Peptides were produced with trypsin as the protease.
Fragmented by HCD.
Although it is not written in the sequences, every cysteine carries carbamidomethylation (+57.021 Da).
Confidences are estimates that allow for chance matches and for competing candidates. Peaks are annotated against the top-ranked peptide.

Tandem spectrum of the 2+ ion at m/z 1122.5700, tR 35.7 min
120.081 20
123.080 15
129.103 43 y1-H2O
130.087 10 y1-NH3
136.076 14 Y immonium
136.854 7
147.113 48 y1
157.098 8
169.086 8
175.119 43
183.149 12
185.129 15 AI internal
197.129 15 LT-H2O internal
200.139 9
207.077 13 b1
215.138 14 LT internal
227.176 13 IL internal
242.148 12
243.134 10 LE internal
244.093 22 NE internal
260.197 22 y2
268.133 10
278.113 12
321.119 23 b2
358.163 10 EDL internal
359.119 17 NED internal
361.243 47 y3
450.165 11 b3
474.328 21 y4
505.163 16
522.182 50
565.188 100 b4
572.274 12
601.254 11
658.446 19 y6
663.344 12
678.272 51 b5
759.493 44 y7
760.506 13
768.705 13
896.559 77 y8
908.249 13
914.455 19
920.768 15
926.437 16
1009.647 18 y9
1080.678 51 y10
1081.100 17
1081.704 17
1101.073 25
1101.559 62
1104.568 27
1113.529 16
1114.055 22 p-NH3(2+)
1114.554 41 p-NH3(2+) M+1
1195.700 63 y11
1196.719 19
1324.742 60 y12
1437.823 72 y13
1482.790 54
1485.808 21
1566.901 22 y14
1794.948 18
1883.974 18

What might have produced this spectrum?
  [+43.0058]-YNEDLELEDAIHTAILTLK (prob. 0.99)

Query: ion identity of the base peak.
The identity of the m/z 565.188 peak is b4: the first 4 residues (YNED), charge 1+.

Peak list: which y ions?
y1, y2, y3, y4, y6, y7, y8, y9, y10, y11, y12, y13 and y14.

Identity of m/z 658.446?
Assignment for m/z 658.446: y6, i.e. the last 6 residues (AILTLK), charge 1+.